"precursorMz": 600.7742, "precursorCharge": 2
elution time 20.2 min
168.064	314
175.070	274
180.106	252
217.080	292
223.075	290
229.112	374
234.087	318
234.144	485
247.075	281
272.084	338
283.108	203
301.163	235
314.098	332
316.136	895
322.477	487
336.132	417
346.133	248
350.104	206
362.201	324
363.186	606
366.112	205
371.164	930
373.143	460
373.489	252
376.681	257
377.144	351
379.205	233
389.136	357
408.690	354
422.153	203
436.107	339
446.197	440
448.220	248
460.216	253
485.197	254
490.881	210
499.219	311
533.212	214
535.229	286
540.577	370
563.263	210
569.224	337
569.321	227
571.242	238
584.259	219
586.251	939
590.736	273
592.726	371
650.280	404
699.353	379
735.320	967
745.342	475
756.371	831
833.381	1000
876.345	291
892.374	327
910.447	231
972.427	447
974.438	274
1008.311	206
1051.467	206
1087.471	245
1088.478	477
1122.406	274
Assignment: IDSEGISQNHT [0.99]
Mods: none; Formula: C48H77N15O21; Monoisotopic mass: 1199.5418 Da; Bonds covered: 7 of 10; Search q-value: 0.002; Protein: Peroxisomal multifunctional enzyme type 2 (Hsd17b4, P97852); Location: 302-312; Protein's organism: Rattus norvegicus; Specificity: one end was not made by the enzyme; Residues the ladder does not order: S3-E4, N9-T11
Interpreted peaks:
mz,ion
371.164,y3+
499.219,y4+
586.251,y5+
699.353,y6+
756.371,y7+
972.427,y9+
1087.471,y10+
229.112,b2+
569.224,y5-NH3+
535.229,y10-H2O++

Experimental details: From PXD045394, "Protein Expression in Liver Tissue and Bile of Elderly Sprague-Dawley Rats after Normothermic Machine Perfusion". Material from Rattus norvegicus was analysed. The study asks how donor age affects liver graft quality during normothermic ex vivo machine perfusion. Livers from 3- and 12-month-old rats were either perfused for 6 hours at 37 °C or kept in static cold storage as reference (6 per group). Liver tissue and bile after perfusion were analysed by label-free proteomics. The protease here was trypsin. Mass spectrometer: impact II.